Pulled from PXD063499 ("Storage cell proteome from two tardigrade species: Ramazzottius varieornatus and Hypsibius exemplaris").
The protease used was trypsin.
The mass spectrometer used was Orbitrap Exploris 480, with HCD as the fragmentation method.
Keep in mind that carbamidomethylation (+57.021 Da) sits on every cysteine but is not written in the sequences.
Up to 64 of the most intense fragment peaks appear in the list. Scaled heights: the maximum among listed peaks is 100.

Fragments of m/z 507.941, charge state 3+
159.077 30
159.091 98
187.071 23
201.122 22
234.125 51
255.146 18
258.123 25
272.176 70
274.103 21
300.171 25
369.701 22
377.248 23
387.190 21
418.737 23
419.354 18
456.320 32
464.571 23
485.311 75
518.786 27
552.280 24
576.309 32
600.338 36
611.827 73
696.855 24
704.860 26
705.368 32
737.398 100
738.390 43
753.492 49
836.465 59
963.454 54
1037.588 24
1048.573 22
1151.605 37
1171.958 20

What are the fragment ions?
internal AD-CO 159.077; imm(W) 159.091; internal AD 187.071; internal SL 201.122; internal WA 258.123; a2 272.176; internal ADS 274.103; b2 300.171; internal ADSL 387.190; y8 2+ 418.737; y5 485.311; y11 2+ 576.309; y6 600.338; y12 2+ 611.827; y13 2+ 704.860; y13 2+ iso1 705.368; y7 737.398; y8 836.465; y11 1151.605

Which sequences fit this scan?
- IWADSLVHDGPALK - very high

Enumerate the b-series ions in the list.
b2.

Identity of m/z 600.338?
Ion y6 is the peak at m/z 600.338: the last 6 residues (DGPALK), charge 1+.